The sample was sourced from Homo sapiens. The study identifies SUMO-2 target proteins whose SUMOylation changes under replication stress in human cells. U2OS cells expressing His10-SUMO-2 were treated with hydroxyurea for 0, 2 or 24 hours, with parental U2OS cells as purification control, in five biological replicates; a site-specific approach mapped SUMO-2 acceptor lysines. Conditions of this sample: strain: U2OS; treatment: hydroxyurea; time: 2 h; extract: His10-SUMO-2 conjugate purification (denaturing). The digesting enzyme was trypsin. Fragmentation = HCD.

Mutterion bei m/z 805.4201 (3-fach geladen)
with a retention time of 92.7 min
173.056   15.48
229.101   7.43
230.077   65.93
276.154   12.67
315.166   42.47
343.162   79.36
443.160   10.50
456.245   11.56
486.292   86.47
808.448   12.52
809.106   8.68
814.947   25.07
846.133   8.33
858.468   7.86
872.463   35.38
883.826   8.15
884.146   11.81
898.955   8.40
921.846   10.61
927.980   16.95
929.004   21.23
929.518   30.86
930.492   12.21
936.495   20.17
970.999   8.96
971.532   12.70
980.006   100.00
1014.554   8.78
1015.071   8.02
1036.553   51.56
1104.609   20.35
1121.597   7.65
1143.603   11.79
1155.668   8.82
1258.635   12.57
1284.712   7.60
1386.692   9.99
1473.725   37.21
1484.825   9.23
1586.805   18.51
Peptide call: [+43.0058]-EGLISQDGSSLEALLRTDPLEK
ID confidence: very strong
Mods: carbamylation on the N-terminus | Monoisotopic mass: 2413.2336 Da | Protein match: Zinc finger protein ubi-d4 (DPF2, Q92785) | Stretches of unproven order: G8-S9, S10-L11, A13-L15, R16-D18, P19-L20, E21-K22
Identified fragments: y18++ 980.006, y4+ 486.292, b3+ 343.162, b2+ 230.077, y19++ 1036.553, a3+ 315.166, y16++ 872.463, y15++ 814.947, y17++ 936.495, y17-NH3++ 927.980, b1+ 173.056, y2+ 276.154, b4+ 456.245, y13+ 1484.825, y18-H2O++ 970.999, y10+ 1155.668, b17-NH3++ 898.955, y7+ 858.468, y21++ 1121.597, y11+ 1284.712